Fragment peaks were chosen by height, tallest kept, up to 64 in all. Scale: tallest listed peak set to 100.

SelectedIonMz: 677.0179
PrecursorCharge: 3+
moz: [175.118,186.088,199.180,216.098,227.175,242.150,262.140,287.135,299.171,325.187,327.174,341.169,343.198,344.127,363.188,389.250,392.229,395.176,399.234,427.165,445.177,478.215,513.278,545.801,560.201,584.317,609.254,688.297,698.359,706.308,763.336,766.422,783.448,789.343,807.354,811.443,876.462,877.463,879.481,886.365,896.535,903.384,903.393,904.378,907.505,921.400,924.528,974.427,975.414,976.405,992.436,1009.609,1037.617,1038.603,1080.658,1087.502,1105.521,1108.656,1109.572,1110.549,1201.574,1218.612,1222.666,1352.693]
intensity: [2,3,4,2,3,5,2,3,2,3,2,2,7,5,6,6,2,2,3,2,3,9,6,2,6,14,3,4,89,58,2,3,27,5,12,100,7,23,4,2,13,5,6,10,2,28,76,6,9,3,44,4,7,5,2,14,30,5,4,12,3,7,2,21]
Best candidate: RIENANILIANTPMDTDK
Confidence in the match: 50%
Alternative assignments: RLENANILIANTPMDTDK (50%)
Leucine and isoleucine cannot be told apart here.
Observed mass: 2028.032 Da
Assignments (top candidate): 262.140 -> y2; 363.188 -> y3; 478.215 -> y4; 609.254 -> y5; 706.308 -> y6; 807.354 -> y7; 921.400 -> y8; 992.436 -> y9; 1105.521 -> y10; 1218.612 -> y11; 399.234 -> b3; 513.278 -> b4; 584.317 -> b5; 698.359 -> b6; 811.443 -> b7; 924.528 -> b8; 1037.617 -> b9; 1108.656 -> b10; 688.297 -> y6-H2O; 789.343 -> y7-H2O; 395.176 -> y7-H2O++; 903.384 -> y8-H2O; 904.378 -> y8-NH3; 974.427 -> y9-H2O; 975.414 -> y9-NH3; 1087.502 -> y10-H2O; 1201.574 -> y11-NH3; 341.169 -> b6-NH3++; 907.505 -> b8-NH3; 783.448 -> a7; 896.535 -> a8; 1080.658 -> a10; 186.088 -> NA internal; 199.180 -> IL-CO internal; 216.098 -> NT internal; 227.175 -> IL internal; 287.135 -> ANT internal; 299.171 -> ANI internal; 344.127 -> PMD internal; 445.177 -> TPMD internal; 560.201 -> PMDTD internal

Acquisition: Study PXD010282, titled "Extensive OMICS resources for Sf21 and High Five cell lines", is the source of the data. Organisms in this study: Spodoptera frugiperda and Trichoplusia ni. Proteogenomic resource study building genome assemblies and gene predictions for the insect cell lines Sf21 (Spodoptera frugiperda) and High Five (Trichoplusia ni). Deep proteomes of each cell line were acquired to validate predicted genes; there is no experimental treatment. Conditions of this sample: strain: High Five; material: cells; extract: tryptic peptides, high pH reversed-phase prefractionated; method: MaxQuant Andromeda peak list, HCD FTMS. The peptides result from digestion with trypsin. Where isotope peaks gave a fragment's charge, it was converted to its singly charged m/z.